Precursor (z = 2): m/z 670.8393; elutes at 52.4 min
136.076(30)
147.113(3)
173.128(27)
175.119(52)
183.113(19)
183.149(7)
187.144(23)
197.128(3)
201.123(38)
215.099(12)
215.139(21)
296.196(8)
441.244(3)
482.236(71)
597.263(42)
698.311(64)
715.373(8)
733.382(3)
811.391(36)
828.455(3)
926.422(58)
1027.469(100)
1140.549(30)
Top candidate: VTITDLTDGYSR (confidence 99%)
Monoisotopic mass: 1339.6620 Da; Precursor neutral mass: 1339.664 Da; Order taken from the database: V1-T2, G9-S11
Peak annotations: y1 +R = 175.12; y4 +GYS = 482.24; y5 +D = 597.26; y6 +T = 698.31; y7 +L = 811.39; y8 +D = 926.42; y9 +T = 1027.47; y10 +I = 1140.55; b2 +VT = 201.12; b2-H2O = 183.11; b3-H2O = 296.20; a2 = 173.13; internal TI-CO = 187.14; internal TI-H2O = 197.13; internal TI = 215.14; immonium Y = 136.08

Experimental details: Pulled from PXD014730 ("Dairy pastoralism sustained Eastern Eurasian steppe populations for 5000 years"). The sample: organism: Homo sapiens (ancient); material: dental calculus; extract: demineralized, SP3 protein extraction. Digestion enzyme: trypsin. Acquisition instrument: Q Exactive.